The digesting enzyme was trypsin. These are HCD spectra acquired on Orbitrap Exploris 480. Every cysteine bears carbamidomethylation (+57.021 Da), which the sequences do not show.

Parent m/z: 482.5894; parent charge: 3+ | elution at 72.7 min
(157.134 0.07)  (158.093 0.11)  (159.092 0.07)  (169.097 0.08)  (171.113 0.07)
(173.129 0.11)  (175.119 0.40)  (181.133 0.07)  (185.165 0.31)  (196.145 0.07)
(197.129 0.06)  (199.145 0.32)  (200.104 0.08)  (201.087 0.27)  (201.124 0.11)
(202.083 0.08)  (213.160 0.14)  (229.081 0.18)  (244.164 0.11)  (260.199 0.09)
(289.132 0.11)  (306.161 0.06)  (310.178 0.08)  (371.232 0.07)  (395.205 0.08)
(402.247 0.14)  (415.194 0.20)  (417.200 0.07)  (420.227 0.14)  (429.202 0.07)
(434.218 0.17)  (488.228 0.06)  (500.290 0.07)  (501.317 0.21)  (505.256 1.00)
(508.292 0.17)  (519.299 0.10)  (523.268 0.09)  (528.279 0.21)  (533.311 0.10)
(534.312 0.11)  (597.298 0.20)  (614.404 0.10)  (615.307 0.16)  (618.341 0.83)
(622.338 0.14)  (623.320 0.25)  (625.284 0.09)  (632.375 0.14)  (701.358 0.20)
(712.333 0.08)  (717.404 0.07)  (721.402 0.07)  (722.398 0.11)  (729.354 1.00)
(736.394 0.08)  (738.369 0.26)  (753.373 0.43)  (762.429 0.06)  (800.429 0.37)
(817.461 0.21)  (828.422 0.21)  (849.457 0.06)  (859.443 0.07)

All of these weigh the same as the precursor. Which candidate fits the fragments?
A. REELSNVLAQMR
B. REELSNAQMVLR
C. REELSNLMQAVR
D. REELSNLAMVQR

A

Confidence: 0.99
Peaks accounted for: 158.09 y1-NH3, 173.13 int(LS-CO), 175.12 y1, 185.17 int(VL-CO), 200.10 int(AQ), 201.12 int(LS), 202.08 int(SN), 213.16 int(VL), 289.13 y2-NH3, 306.16 y2, 415.19 b3, 434.22 y3, 488.23 y4-NH3, 505.26 y4, 528.28 b4, 597.30 b5-H2O, 615.31 b5, 618.34 y5, 701.36 a6, 712.33 b6-NH3, 717.40 y6, 729.35 b6, 800.43 a7, 828.42 b7